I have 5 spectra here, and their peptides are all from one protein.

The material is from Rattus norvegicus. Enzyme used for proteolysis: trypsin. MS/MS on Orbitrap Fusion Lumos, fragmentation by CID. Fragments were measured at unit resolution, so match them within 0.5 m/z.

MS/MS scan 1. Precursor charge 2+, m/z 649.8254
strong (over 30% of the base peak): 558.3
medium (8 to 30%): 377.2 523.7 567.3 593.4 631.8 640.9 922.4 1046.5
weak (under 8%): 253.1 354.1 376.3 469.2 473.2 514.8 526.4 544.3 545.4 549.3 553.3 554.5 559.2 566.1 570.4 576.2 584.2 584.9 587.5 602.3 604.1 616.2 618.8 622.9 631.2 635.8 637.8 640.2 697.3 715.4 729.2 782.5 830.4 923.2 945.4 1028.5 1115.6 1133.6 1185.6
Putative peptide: [TMT6plex]-FPQLDDTSF (0.99)
Matched peaks: 253.1 [y2], 354.1 [y3], 584.2 [y5], 697.3 [y6], 922.4 [y8], 377.2 [b1], 602.3 [b3], 715.4 [b4], 830.4 [b5], 945.4 [b6], 1046.5 [b7], 1133.6 [b8], 1028.5 [b7-H2O], 1115.6 [b8-H2O], 640.9 [prec-H2O(2+)], 923.2 [y8 isotope]

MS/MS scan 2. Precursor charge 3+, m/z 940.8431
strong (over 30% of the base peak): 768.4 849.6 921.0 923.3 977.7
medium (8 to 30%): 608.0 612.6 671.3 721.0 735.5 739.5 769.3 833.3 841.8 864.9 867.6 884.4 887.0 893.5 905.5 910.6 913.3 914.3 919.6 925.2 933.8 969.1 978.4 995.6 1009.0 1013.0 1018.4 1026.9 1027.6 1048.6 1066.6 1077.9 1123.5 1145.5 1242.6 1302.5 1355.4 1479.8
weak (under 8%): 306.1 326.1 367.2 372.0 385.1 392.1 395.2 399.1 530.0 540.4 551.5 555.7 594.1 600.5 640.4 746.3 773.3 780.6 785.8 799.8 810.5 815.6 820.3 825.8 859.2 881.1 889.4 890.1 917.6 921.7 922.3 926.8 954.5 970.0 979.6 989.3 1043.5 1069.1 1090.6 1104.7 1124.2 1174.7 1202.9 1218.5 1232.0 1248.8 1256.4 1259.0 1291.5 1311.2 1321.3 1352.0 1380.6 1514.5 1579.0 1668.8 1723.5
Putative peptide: [TMT6plex]-GYTVLGVEGHVQEVQQVPASQRPL (0.99)
Matched peaks: 600.5 [y5], 768.4 [y7], 867.6 [y8], 995.6 [y9], 1479.8 [y13], 1579.0 [y14], 887.0 [y16(2+)], 919.6 [b7], 1048.6 [b8], 1242.6 [b10], 849.6 [b14(2+)], 913.3 [b15(2+)], 977.7 [b16(2+)], 1026.9 [b17(2+)], 864.9 [b22(3+)], 1066.6 [b18-H2O(2+)], 671.3 [y6 or b11(2+)], 735.5 [b12(2+) or a5], 769.3 [y7 isotope]

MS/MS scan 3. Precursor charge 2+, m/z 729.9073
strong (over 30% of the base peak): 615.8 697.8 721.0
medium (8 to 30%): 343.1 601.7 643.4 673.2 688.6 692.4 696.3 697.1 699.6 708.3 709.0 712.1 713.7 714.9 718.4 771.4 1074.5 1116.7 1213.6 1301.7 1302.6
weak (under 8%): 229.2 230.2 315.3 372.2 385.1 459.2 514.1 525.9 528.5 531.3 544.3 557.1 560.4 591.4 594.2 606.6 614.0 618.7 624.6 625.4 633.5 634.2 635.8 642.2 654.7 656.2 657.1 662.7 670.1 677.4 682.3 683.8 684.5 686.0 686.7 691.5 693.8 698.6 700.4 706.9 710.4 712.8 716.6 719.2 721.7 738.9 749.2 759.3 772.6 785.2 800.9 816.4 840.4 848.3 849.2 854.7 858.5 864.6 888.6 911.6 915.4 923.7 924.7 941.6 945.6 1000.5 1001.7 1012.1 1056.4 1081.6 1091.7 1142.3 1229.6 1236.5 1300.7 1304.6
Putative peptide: [TMT6plex]-LNSVQSSERPL (0.99)
Matched peaks: 229.2 [y2], 385.1 [y3], 688.6 [y6], 816.4 [y7], 915.4 [y8], 1116.7 [y10], 343.1 [b1], 544.3 [b3], 643.4 [b4], 771.4 [b5], 858.5 [b6], 945.6 [b7], 1074.5 [b8], 615.8 [b9(2+)], 625.4 [b4-H2O], 1213.6 [b9-NH3], 315.3 [a1], 721.0 [prec-H2O(2+)]

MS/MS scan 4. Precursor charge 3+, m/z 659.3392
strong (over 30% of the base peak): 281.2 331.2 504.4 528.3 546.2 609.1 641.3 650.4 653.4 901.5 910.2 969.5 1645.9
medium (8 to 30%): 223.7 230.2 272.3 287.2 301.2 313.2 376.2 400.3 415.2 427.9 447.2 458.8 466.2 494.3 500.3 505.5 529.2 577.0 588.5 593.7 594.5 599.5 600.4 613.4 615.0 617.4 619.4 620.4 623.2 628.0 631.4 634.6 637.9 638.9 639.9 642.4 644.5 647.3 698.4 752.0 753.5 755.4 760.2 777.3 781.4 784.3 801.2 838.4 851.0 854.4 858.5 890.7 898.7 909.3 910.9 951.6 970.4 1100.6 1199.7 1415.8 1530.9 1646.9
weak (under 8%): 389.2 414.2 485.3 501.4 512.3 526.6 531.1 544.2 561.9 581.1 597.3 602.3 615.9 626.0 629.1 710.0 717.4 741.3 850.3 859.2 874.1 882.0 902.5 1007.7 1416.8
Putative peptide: [TMT6plex]-ANLIGGVDMVTDDDRR (0.99)
Matched peaks: 331.2 [y2], 223.7 [y3(2+)], 281.2 [y4(2+)], 777.3 [y6], 389.2 [y6(2+)], 504.4 [y8(2+)], 561.9 [y9(2+)], 781.4 [y14(2+)], 838.4 [y15(2+)], 301.2 [b1], 415.2 [b2], 528.3 [b3], 641.3 [b4], 698.4 [b5], 755.4 [b6], 854.4 [b7], 969.5 [b8], 485.3 [b8(2+)], 1100.6 [b9], 1199.7 [b10], 1415.8 [b12], 1530.9 [b13], 1645.9 [b14], 901.5 [b15(2+)], 313.2 [y2-H2O], 544.2 [y4-NH3], 602.3 [y10-H2O(2+)], 500.3 [a3], 613.4 [a4], 653.4 [prec-H2O(3+)], 529.2 [b3 isotope], 642.4 [b4 isotope], 970.4 [b8 isotope], 1416.8 [b12 isotope], 1646.9 [b14 isotope]

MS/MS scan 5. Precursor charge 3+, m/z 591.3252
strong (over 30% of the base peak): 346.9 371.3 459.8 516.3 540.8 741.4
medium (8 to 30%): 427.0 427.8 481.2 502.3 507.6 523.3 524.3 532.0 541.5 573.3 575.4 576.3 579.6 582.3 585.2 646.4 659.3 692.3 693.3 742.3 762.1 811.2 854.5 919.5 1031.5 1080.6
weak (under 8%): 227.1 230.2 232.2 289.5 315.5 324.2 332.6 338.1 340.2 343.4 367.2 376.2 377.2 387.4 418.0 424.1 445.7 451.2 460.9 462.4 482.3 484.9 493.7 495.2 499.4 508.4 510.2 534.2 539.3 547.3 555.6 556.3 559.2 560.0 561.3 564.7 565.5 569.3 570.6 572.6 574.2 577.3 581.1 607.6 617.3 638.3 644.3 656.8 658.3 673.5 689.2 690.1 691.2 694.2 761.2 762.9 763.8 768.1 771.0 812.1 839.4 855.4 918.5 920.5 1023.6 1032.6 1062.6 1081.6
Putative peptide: [TMT6plex]-HNPNPEIPALLDGR (0.99)
Matched peaks: 232.2 [y2], 573.3 [y5], 644.3 [y6], 741.4 [y7], 371.3 [y7(2+)], 854.5 [y8], 1080.6 [y10], 540.8 [y10(2+)], 646.4 [y12(2+)], 367.2 [b1], 481.2 [b2], 692.3 [b4], 346.9 [b4(2+)], 459.8 [b6(2+)], 1031.5 [b7], 516.3 [b7(2+)], 656.8 [b10(2+)], 532.0 [y10-H2O(2+)], 561.3 [b3-NH3], 762.1 [b12-H2O(2+)], 585.2 [prec-H2O(3+)], 482.3 [b2 isotope], 574.2 [y5 isotope], 693.3 [b4 isotope], 742.3 [y7 isotope], 855.4 [y8 isotope], 1032.6 [b7 isotope], 1081.6 [y10 isotope]

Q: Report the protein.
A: Fatty acid synthase (Fasn, P12785).